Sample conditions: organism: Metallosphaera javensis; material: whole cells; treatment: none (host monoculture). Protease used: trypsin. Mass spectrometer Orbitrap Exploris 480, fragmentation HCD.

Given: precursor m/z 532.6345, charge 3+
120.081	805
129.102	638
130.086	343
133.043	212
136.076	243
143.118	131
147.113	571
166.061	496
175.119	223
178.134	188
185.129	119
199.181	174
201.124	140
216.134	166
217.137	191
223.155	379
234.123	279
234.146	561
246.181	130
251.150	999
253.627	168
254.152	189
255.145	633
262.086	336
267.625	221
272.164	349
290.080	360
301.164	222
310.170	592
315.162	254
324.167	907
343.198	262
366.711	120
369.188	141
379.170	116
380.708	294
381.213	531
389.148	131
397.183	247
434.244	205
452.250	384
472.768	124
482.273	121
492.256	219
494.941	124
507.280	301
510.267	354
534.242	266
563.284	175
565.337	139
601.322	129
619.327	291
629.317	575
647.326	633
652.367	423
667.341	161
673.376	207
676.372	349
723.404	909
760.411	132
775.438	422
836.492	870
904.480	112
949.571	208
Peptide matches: {"LHTASHIIASIAFSK": 0.99}
Elemental formula: C73H118N20O20
Theoretical neutral mass: 1594.8831 Da
Mass error: -0.9 ppm
Intensity explained: 64%
Bonds covered: 12 of 14
Marked peaks:
120.081	805 F immonium
129.102	638 y1-H2O
130.086	343 y1-NH3
133.043	212 ?
136.076	243 ?
143.118	131 ?
147.113	571 y1
166.061	496 ?
175.119	223 ?
178.134	188 ?
185.129	119 int(IA)
199.181	174 ?
201.124	140 int(SI)
216.134	166 y2-H2O
217.137	191 ?
223.155	379 a2
234.123	279 ?
234.146	561 y2
246.181	130 ?
251.150	999 b2
253.627	168 ?
254.152	189 ?
255.145	633 ?
262.086	336 ?
267.625	221 ?
272.164	349 ?
290.080	360 ?
301.164	222 ?
310.170	592 ?
315.162	254 b6-H2O++
324.167	907 b6++
343.198	262 int(ASIA)
366.711	120 ?
369.188	141 ?
379.170	116 ?
380.708	294 b7++
381.213	531 y3
389.148	131 ?
397.183	247 int(HTAS)
434.244	205 y4-H2O
452.250	384 y4
472.768	124 b9++
482.273	121 a5
492.256	219 b5-H2O
494.941	124 y14+++
507.280	301 b10-H2O++
510.267	354 b5
534.242	266 ?
563.284	175 ?
565.337	139 y5
601.322	129 ?
619.327	291 a6
629.317	575 b6-H2O
647.326	633 b6
652.367	423 y6
667.341	161 ?
673.376	207 y13++
676.372	349 ?
723.404	909 y7
760.411	132 b7
775.438	422 ?
836.492	870 y8
904.480	112 ?
949.571	208 y9